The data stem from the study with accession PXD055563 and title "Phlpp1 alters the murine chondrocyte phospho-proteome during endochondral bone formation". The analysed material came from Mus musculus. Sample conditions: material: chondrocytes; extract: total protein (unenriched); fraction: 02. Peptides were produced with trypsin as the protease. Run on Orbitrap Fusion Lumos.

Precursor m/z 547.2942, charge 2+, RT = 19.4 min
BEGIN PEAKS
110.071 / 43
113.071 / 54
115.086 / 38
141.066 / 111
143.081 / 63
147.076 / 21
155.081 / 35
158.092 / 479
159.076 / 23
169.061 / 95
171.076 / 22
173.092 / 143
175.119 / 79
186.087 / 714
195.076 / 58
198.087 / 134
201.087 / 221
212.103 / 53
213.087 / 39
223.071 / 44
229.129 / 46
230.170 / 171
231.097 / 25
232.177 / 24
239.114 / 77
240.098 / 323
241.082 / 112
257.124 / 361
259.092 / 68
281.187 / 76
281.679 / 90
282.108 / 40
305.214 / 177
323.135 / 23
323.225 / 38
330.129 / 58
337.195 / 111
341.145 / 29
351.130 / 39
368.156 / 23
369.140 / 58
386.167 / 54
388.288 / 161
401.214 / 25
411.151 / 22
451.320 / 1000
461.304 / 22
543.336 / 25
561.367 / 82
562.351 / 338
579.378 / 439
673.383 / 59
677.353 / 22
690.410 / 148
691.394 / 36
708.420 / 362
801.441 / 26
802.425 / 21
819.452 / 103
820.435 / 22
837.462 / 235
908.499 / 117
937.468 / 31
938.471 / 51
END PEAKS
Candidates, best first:
  NAAEEQK[TMTpro] (prob. 0.99)
Elemental formula: C39[13C]7H77N11[15N]2O17; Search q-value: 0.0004; Protein match: PRKR-interacting protein 1 (Prkrip1, Q9CWV6); Taxon: Mus musculus; Order taken from the database: N1-A2
Peak assignments: AA-CO internal at 115.086; AA internal at 143.081; a2 at 158.092; b2-NH3 at 169.061; AE-CO internal at 173.092; b2 at 186.087; AE internal at 201.087; a3 at 229.129; EE-CO internal at 231.097; b3-H2O at 239.114; b3-NH3 at 240.098; EE-H2O internal at 241.082; b3 at 257.124; EE internal at 259.092; whole tag at 305.214; AEE internal at 330.129; b4-H2O at 368.156; b4-NH3 at 369.140; b4 at 386.167; y1 at 451.320; y2-H2O at 561.367; y2-NH3 at 562.351; y2 at 579.378; y3-H2O at 690.410; y3-NH3 at 691.394; y3 at 708.420; y4-H2O at 819.452; y4-NH3 at 820.435; y4 at 837.462; y5 at 908.499